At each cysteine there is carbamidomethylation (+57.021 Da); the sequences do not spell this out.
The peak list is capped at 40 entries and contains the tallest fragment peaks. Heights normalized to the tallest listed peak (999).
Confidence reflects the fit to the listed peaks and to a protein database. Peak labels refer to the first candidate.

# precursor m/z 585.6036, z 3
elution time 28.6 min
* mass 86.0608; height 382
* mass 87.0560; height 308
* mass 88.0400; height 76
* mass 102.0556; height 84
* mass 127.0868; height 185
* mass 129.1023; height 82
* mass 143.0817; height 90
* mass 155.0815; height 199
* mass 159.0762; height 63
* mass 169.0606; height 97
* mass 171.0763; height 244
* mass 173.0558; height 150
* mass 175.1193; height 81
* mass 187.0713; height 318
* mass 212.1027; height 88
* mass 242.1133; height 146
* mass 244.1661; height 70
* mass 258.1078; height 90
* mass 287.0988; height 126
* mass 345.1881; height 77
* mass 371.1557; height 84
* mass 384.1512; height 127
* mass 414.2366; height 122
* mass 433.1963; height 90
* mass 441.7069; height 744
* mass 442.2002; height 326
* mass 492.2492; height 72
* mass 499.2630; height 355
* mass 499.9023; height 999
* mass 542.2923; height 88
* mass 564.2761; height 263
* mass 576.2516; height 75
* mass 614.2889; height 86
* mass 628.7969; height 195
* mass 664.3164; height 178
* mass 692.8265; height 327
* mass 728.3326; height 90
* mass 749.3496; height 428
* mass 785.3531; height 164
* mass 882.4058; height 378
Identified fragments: 244.1661 y2 +PK, 414.2366 y4 +P(ox)G, 542.2923 y6 +GA, 492.2492 y10^2, 564.2761 y12^2 +GS, 628.7969 y13^2 +E, 664.3164 y14^2 +A, 692.8265 y15^2 +G, 749.3496 y16^2 +P(ox), 499.9023 y16^3, 187.0713 b2 +EG, 258.1078 b3 +A, 371.1557 b4 +P(ox), 129.1023 y1-H2O, 169.0606 b2-H2O, 102.0556 a1, 159.0762 a2, 242.1133 internal-GAP(ox), 88.0400 imm. D
First choice: EGAP(ox)GAEGSP(ox)GRDGAP(ox)GPK
ID confidence: 75%

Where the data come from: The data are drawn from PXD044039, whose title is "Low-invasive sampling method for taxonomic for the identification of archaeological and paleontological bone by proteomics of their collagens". Tape-disc sampling of bone, urea extraction, 10 kDa filter eFASP tryptic digestion (or gelatinization and in-solution trypsin digestion for other sampling methods), C18 desalting; LC-MS/MS on Q Exactive Plus and MALDI FTICR MS. Experimental condition: material: bone. Digestion: trypsin. Instrument: Q Exactive Plus.